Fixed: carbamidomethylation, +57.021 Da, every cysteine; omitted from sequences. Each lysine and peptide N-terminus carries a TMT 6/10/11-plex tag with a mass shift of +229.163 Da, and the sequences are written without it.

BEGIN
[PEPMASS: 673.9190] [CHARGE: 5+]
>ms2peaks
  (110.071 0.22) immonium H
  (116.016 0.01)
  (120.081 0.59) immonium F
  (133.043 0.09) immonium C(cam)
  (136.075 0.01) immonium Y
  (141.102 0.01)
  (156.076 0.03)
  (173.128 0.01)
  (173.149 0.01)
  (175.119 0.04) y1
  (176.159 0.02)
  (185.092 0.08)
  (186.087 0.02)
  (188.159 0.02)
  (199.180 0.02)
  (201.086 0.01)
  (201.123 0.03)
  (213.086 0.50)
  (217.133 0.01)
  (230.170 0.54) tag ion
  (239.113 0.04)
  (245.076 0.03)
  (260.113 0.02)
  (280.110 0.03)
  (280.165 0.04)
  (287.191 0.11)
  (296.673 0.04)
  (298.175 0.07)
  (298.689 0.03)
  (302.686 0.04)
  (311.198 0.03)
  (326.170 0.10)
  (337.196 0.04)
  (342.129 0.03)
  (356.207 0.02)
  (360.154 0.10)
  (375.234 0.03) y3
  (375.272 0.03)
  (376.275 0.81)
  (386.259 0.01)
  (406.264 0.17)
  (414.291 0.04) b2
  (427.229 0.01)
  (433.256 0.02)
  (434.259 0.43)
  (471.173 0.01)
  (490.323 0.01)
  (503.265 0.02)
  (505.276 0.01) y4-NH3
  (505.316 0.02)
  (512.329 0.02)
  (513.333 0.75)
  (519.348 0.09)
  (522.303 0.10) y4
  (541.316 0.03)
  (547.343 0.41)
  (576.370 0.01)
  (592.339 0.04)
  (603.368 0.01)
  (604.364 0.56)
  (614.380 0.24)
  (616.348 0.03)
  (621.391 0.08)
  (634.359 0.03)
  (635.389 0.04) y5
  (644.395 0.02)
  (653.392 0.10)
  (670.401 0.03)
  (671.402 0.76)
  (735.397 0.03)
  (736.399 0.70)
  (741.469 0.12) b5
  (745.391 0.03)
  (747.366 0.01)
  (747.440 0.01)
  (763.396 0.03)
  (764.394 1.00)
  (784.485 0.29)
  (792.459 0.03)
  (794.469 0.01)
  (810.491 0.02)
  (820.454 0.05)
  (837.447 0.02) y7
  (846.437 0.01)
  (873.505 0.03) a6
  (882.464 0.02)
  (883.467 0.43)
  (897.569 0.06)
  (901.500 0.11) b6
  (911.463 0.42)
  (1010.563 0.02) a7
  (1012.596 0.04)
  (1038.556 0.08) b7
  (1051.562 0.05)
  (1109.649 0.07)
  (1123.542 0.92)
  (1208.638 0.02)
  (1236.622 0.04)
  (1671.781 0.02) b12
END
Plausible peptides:
- ALVLDCHYPEDEVGQEDEAESDIFSIR, probability 0.90
Chemical formula: C142[13C]4H222N35[15N]O53S
Monoisotopic mass: 3364.5608 Da
Matched intensity: 17%
Taxon: Homo sapiens
Order taken from the database: A1-L2, V3-D5, Y8-E12, V13-E20, S21-D22, S25-I26

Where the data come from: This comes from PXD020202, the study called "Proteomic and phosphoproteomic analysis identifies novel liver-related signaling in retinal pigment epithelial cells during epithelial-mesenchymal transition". The sample comes from Homo sapiens. Experimental condition: strain: hiPSC-derived retinal pigment epithelium (from IMR-90 fibroblast iPSCs); material: cells. The proteins had been digested by trypsin. Measurements were performed with Q Exactive as the instrument. Multiply charged fragments may be listed at their singly charged m/z, since the data were charge-deconvoluted.